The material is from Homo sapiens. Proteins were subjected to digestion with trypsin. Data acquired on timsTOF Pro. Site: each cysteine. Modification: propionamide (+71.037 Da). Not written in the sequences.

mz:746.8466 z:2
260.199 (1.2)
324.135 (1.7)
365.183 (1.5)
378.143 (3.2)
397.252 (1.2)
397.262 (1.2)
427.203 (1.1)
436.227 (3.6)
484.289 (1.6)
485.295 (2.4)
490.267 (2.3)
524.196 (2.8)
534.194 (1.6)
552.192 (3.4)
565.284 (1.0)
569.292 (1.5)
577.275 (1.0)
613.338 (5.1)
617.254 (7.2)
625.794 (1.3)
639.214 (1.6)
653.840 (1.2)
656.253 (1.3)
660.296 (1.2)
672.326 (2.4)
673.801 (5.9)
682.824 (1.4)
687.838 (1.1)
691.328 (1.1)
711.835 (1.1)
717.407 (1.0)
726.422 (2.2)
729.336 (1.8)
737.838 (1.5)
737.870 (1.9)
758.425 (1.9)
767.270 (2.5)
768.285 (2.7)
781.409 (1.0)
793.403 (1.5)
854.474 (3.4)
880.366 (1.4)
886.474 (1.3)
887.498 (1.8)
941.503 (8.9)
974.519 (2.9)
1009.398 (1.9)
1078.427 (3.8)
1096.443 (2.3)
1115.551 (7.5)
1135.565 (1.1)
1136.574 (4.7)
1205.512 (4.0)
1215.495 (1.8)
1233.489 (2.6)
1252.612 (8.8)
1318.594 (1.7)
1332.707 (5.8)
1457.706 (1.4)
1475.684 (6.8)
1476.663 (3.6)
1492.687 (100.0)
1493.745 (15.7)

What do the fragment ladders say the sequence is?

Precursor record: m/z 746.8466 | charge 2+ | neutral mass 1491.679 Da.

y series, C-terminal residue first, counted from water plus a proton (19.018):
y2 260.199: +241.181 = a gap consistent with K + L/I
y3 397.252: +137.053 = H
y4 484.289: +87.037 = S
y5 613.338: +129.049 = E
y6 726.422: +113.084 = L/I
y7 854.474: +128.052 = Q
y8 941.503: +87.029 = S
y9 1115.551: +174.048 = C(+71.04)
y10 1252.612: +137.061 = H
Remainder from the last y ion to MH+: 240.07 = a gap of unknown composition

Beginning at a proton (1.007), read the b ions from the N-terminus:
b(n) 378.143: +377.136 = a gap of unknown composition
b(n) 552.192: +174.049 = C(+71.04)
b(n) 639.214: +87.022 = S
b(n) 767.270: +128.056 = Q
b(n) 880.366: +113.096 = L/I
b(n) 1009.398: +129.032 = E
b(n) 1096.443: +87.045 = S
b(n) 1233.489: +137.046 = H
Last b ion to MH+ minus water: 241.19 = a gap consistent with K + L/I

Partial sequence: [240.07]HCSQLESH[241.181]. Any L could be I.

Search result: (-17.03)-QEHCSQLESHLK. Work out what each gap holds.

- (-17.03)-QE: calculated 240.075, observed 240.07
- LK: calculated 241.179, observed 241.181
The whole peptide comes to 1491.678 Da, against 1491.679 measured.

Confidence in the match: 99%
Annotated peaks: y2 260.199; b3 378.143; y3 397.252; y4 484.289; a4 524.196; b4 552.192; y5 613.338; b10^2 617.254; b5 639.214; b11^2 673.801; y11-NH3^2 682.824; y11^2 691.328; y6 726.422; p-H2O^2 737.838; b6 767.270; y7 854.474; b7 880.366; y8 941.503; b8 1009.398; b9-H2O 1078.427; b9 1096.443; y9 1115.551; b10-H2O 1215.495; b10 1233.489; y10 1252.612; p 1492.687